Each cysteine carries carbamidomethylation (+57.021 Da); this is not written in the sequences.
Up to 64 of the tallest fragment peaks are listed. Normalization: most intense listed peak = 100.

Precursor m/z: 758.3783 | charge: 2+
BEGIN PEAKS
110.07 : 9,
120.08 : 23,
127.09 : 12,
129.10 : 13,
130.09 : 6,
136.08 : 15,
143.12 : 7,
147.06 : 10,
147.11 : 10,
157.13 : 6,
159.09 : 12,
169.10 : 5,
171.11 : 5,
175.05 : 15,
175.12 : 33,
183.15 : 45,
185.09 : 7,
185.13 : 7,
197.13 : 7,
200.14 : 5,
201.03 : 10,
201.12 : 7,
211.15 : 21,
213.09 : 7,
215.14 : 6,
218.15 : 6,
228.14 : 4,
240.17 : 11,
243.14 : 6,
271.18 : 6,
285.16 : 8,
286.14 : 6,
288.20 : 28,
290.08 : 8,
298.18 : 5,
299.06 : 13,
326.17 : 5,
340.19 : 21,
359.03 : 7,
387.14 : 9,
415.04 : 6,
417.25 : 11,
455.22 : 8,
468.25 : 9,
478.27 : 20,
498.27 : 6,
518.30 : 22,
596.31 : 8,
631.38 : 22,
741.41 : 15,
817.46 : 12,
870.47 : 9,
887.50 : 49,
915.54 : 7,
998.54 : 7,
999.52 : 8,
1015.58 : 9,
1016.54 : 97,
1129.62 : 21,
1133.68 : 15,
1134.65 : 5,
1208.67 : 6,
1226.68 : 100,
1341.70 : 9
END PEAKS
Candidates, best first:
#1 (carb)-MDPIEQQLTELR (90%)
Chemical formula: C63H106N18O23S | Matched intensity: 66% | Bonds covered: 10 of 11 | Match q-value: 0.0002 | Protein match: DNA ligase (ligA, A0A7H8UFQ3) | Location: 1-12 | Order not shown by the fragments: none
Fragment matches: y(1) (175.12) | y(2) (288.20) | y(3) (417.25) | y(4) (518.30) | y(5) (631.38) | y(7) (887.50) | y(8) (1016.54) | y(9) (1129.62) | y(10) (1226.68) | y(11) (1341.70) | b(1) (175.05) | b(2) (290.08) | y(2)-NH3 (271.18) | y(7)-NH3 (870.47) | y(8)-H2O (998.54) | y(8)-NH3 (999.52) | y(10)-H2O (1208.67) | a(1) (147.06) | int. PI-CO (183.15) | int. DP-CO (185.09) | int. LT-H2O (197.13) | int. PI (211.15) | int. DP (213.09) | int. LT (215.14) | int. IE (243.14) | int. DPI (326.17) | int. PIE (340.19) | int. DPIE (455.22) | int. PIEQ (468.25) | int. PIEQQ (596.31)

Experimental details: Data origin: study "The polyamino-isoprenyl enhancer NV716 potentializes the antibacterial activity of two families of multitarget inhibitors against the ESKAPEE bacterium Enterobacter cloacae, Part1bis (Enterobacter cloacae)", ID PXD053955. This sample is of Enterobacter cloacae origin. Experimental condition: strain: ATCC 23355; material: cell lysate; extract: streptavidin enrichment of click-labelled proteins. The digest was prepared with trypsin. Mass spectrometer used: Q Exactive Plus. The peak lists were processed by MaxQuant, which moves fragments of known charge to their 1+ m/z.